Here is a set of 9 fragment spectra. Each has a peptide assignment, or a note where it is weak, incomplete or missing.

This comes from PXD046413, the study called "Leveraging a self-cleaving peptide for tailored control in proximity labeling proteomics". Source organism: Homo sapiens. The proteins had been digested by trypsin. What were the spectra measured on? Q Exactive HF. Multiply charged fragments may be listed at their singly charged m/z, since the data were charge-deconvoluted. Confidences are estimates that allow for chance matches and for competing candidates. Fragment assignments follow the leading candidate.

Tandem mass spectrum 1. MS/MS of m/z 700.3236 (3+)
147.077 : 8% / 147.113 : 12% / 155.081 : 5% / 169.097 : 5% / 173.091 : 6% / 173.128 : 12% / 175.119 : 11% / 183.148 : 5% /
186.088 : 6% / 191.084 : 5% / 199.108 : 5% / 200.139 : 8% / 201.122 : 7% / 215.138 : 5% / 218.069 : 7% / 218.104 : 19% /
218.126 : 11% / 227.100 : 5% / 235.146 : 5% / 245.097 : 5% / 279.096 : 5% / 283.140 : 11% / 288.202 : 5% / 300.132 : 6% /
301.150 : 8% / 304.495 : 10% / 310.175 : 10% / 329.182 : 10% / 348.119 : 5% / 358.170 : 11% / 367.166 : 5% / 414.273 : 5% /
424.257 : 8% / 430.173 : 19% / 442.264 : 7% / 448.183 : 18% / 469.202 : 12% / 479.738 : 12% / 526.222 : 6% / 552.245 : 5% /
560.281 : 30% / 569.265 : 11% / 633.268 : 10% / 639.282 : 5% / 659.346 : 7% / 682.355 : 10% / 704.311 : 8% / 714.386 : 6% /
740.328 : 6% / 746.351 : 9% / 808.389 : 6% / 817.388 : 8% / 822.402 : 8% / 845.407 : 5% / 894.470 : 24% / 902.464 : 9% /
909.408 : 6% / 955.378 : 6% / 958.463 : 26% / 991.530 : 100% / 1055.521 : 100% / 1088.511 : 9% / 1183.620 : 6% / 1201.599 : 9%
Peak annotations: y1 +K at 147.113; y2 +Y at 310.175; y5 +YQL at 714.386; y7 +PM[Oxidation] at 958.463; y7++ at 479.738; y8 +P at 1055.521; b2 +AT at 173.091; b3 +Q at 301.150; b4 +M[Oxidation] at 448.183; y2-NH3++ at 147.077; y7-CH4SO at 894.470; y15-H2O++ at 817.388; b2-H2O at 155.081; b3-H2O at 283.140; b4-H2O at 430.173; b10-CH4SO at 909.408; GGQG internal at 300.132; PEGGQ internal at 469.202; PEGGQG internal at 526.222; M[Oxidation]YQL internal at 552.245; PPM[Oxidation]YQ internal at 633.268; PPM[Oxidation]YQL internal at 746.351
Candidate peptides: {"ATQM[Oxidation]PEGGQGAPPM[Oxidation]YQLYK": "fairly confident"}

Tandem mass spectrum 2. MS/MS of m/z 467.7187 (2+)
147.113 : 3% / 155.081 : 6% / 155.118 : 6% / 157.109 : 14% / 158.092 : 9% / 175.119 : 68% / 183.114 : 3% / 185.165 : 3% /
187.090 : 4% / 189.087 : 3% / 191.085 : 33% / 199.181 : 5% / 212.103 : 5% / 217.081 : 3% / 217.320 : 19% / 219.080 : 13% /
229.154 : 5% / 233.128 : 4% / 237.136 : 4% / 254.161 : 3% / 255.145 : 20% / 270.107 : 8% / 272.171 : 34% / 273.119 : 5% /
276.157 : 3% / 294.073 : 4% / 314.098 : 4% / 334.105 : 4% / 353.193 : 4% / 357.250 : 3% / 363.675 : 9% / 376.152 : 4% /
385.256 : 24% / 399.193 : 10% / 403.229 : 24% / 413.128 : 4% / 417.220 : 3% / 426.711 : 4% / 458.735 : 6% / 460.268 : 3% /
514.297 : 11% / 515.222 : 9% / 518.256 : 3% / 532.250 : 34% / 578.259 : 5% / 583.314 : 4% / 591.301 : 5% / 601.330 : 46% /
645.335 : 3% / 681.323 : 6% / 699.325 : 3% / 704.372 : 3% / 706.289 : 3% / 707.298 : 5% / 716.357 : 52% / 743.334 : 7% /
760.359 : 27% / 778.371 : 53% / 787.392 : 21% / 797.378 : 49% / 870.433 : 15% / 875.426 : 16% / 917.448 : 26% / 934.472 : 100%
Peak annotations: y1 +R at 175.119; y2 +P at 272.171; y3 +I at 385.256; y4 +E at 514.297; y5 +S at 601.330; y6 +D at 716.357; y7 +A at 787.392; b2 +M[Oxidation]A at 219.080; b3 +D at 334.105; y1-H2O at 157.109; y1-NH3 at 158.092; y2-H2O at 254.161; y2-NH3 at 255.145; y5-H2O at 583.314; y6-NH3 at 699.325; b2-CH4SO at 155.081; b3-CH4SO at 270.107; a2 at 191.085
Candidate peptides: {"M[Oxidation]ADSEIPR": "confident"}

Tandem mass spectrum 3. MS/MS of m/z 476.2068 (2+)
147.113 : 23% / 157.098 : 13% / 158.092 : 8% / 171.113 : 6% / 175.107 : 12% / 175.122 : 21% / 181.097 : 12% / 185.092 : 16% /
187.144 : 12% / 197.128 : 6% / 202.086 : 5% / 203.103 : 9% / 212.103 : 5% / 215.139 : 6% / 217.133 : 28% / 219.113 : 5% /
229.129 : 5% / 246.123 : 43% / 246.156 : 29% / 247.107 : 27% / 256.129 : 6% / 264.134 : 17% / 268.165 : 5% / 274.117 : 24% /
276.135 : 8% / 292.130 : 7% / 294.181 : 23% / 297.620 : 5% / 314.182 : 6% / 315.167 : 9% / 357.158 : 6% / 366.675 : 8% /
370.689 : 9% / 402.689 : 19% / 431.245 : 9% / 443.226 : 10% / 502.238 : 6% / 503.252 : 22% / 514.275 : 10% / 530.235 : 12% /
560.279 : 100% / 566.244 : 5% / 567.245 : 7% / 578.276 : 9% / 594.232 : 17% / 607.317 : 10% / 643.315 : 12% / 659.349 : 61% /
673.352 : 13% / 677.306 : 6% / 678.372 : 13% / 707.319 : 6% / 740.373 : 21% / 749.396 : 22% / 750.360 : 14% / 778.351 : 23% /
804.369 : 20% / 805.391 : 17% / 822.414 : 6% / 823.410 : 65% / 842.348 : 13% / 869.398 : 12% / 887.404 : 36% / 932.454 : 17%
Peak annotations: y1 +K at 147.113; y2 +F at 294.181; y4 +M[Oxidation]H at 578.276; y5 +E at 707.319; y6 +P at 804.369; y6++ at 402.689; y4-CH4SO at 514.275; y5-CH4SO at 643.315; y6-CH4SO at 740.373; y6-CH4SO++ at 370.689; b2-CH4SO at 181.097; b5-CH4SO at 594.232
Candidate peptides: {"M[Oxidation]PEM[Oxidation]HFK": "fairly confident"}

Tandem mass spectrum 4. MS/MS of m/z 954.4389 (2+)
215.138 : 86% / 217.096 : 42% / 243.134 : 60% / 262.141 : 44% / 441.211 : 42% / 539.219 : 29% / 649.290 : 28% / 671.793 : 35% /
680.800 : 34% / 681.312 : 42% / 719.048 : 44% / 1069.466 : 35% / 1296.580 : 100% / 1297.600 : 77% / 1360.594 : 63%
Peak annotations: y2 +DK at 262.141; y9 at 1069.466; y12 +PGH at 1360.594; y12++ at 680.800; b2 +EL at 243.134; y12-H2O++ at 671.793; a2 at 215.138
Candidate peptides: {"ELFSAPGHTEESM[Oxidation]TIDK": "fairly confident"}

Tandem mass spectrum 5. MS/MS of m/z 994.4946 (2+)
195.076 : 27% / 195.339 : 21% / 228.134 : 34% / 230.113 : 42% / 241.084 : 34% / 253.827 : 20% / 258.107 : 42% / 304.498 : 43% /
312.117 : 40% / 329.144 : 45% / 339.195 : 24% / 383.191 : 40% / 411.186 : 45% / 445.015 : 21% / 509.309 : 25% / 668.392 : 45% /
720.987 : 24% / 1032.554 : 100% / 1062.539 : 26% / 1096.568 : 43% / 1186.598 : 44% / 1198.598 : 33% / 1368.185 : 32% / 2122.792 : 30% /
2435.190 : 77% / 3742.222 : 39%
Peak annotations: b3 +AGT at 230.113
Candidate peptides: {"AGTVM[Oxidation]FEYGMRLGREVR": "doubtful", "AGTVMFEYGM[Oxidation]RLGREVR": "doubtful"}

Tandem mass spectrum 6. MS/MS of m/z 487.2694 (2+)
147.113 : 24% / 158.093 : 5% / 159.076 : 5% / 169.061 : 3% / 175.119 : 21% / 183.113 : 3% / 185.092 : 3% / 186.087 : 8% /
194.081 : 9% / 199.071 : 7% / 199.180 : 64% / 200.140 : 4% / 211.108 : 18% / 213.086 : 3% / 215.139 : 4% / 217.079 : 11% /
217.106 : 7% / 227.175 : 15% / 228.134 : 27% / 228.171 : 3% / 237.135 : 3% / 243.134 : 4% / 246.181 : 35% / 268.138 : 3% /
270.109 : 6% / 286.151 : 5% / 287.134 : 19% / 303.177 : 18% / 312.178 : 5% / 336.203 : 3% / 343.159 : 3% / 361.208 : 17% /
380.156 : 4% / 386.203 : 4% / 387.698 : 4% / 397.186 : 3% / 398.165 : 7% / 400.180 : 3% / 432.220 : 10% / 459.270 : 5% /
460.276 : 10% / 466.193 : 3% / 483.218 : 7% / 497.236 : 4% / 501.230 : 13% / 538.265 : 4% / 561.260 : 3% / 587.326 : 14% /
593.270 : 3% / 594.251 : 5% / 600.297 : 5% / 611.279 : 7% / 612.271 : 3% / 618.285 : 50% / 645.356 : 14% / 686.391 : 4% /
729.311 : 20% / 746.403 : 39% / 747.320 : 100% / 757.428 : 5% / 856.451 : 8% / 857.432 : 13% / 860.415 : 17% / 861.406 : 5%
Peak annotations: y1 +K at 147.113; y2 +V at 246.181; y3 +D at 361.208; y4 +V at 460.276; y6 +GQ at 645.356; y7 +T at 746.403; b2 +VQ at 228.134; b4 +TG at 386.203; y2-H2O at 228.171; y8-H2O at 856.451; y8-NH3 at 857.432; b2-NH3 at 211.108; b5-NH3 at 497.236; a2 at 200.140; QTG internal at 287.134; QVD internal at 343.159; GQVD internal at 400.180
Candidate peptides: {"VQTGQVDVK": "confident"}

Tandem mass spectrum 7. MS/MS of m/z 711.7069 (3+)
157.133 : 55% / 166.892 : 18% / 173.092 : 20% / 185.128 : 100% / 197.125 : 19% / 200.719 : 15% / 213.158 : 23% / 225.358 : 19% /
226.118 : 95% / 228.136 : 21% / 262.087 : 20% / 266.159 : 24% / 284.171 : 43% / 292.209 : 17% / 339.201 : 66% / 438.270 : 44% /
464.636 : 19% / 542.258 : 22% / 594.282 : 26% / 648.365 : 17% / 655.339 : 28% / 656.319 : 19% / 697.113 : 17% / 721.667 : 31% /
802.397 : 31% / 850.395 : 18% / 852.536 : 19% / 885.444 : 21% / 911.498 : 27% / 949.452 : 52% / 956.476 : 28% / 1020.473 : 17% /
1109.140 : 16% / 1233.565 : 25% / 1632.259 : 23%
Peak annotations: y2 +HK at 284.171; y4 +EE at 542.258; y5 +L at 655.339; y6 +F at 802.397; y7 +M[Oxidation] at 949.452; y8 +A at 1020.473; b2 +IA at 185.128; y2-H2O at 266.159; y7-CH4SO at 885.444; y8-CH4SO at 956.476; a2 at 157.133; PQI internal at 339.201; PQIV internal at 438.270
Candidate peptides: {"IATPQIVINYAM[Oxidation]FLEEHK": "fairly confident"}

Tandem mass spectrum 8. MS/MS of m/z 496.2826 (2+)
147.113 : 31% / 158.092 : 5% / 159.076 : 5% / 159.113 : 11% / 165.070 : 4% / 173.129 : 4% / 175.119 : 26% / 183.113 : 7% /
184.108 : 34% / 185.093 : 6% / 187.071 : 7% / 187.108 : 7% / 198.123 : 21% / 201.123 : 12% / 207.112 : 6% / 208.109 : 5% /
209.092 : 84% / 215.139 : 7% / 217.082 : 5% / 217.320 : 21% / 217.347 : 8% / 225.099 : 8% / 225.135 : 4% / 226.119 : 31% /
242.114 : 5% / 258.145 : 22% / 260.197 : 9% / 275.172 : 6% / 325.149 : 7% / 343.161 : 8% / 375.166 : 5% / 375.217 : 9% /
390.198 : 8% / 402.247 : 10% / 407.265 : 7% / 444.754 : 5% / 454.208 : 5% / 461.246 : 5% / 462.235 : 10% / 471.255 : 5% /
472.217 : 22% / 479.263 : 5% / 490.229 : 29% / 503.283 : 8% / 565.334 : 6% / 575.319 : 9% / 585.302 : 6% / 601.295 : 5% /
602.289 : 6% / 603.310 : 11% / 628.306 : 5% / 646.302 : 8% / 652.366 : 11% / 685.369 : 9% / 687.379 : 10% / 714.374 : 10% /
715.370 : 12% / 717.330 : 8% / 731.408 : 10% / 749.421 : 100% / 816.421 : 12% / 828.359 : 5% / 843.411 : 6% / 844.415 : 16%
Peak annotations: y1 +K at 147.113; y2 +L at 260.197; y3 +F at 407.265; b3 +QVD at 343.161; b4 +K at 471.255; b5 +N at 585.302; b3-H2O at 325.149
Candidate peptides: {"QVDKNFLK": "fairly confident"}

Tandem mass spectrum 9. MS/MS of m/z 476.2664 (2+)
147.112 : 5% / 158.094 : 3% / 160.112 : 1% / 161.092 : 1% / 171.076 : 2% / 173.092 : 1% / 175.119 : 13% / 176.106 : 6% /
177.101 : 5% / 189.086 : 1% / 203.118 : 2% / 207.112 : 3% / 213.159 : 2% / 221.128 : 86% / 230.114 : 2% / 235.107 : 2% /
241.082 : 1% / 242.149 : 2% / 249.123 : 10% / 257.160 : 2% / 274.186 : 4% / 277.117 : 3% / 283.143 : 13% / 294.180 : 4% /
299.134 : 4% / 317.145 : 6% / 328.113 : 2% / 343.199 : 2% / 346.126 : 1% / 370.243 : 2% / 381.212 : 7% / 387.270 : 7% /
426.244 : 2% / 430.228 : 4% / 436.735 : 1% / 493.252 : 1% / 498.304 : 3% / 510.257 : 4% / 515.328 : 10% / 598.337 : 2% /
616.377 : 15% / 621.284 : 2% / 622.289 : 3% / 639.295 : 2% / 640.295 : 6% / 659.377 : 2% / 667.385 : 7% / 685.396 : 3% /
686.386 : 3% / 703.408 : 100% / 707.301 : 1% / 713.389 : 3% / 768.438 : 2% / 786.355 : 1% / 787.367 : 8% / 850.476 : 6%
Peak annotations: y1 +R at 175.119; y2 +V at 274.186; y3 +I at 387.270; y4 +Q at 515.328; y5 +T at 616.377; y6 +S at 703.408; y7 +F at 850.476; b2 +TF at 249.123; y1-NH3 at 158.094; y2-NH3 at 257.160; y3-NH3 at 370.243; y4-NH3 at 498.304; y6-H2O at 685.396; y6-NH3 at 686.386; y6-H2O++ at 343.199; a2 at 221.128; ST-CO internal at 161.092; ST-H2O internal at 171.076; ST internal at 189.086; FS-CO internal at 207.112; IV internal at 213.159; TQ internal at 230.114; FS internal at 235.107; QI internal at 242.149; STQ-H2O internal at 299.134; STQ internal at 317.145; STQI internal at 430.228
Candidate peptides: {"TFSTQIVR": "confident"}